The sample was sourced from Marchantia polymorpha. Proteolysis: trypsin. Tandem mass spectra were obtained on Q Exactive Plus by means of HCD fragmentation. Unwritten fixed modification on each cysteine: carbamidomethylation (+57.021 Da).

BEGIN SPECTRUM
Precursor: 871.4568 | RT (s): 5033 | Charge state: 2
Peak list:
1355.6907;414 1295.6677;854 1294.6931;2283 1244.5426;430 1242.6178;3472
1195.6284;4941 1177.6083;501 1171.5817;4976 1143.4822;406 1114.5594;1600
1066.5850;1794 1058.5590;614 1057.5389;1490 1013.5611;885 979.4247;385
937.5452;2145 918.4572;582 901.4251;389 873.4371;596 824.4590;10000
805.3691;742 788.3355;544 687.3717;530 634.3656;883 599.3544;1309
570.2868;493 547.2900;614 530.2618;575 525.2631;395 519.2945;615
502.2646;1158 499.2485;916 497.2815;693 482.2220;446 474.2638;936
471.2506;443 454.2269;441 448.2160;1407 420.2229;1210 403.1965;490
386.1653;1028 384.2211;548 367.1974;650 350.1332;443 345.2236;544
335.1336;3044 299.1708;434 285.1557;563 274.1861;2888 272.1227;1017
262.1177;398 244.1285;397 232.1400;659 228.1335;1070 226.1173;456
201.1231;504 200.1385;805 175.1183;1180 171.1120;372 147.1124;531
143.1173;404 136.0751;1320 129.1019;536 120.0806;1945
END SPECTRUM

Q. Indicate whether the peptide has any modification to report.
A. No reportable modification.

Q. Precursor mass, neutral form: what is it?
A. Multiplying (m/z − 1.00728) by 2 gives a neutral mass of 1740.899 Da.

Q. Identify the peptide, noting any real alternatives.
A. {"YGNLVEEIPQPIDVR": "99%"}

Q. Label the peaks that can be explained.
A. [(824.4590, "y(7)"), (1195.6284, "y(10)"), (335.1336, "b(3)"), (274.1861, "y(2)"), (1294.6931, "y(11)"), (937.5452, "y(8)"), (1066.5850, "y(9)"), (448.2160, "b(4)"), (136.0751, "imm(Y)"), (599.3544, "y(5)"), (420.2229, "a(4)"), (175.1183, "y(1)"), (228.1335, "int(NL)"), (200.1385, "int(NL-CO)"), (805.3691, "b(7)"), (519.2945, "a(5)"), (547.2900, "b(5)"), (918.4572, "b(8)"), (530.2618, "b(5)-NH3"), (285.1557, "int(GNL)"), (384.2211, "int(GNLV)"), (788.3355, "b(7)-NH3"), (1177.6083, "y(10)-H2O"), (226.1173, "int(PQ)"), (454.2269, "int(QPID)"), (901.4251, "b(8)-NH3")]

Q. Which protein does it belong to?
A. AAA+ ATPase domain-containing protein (AXG93_3559s1040, A0A176WL01), residues 954 to 968.

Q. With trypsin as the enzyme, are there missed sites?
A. No site was missed.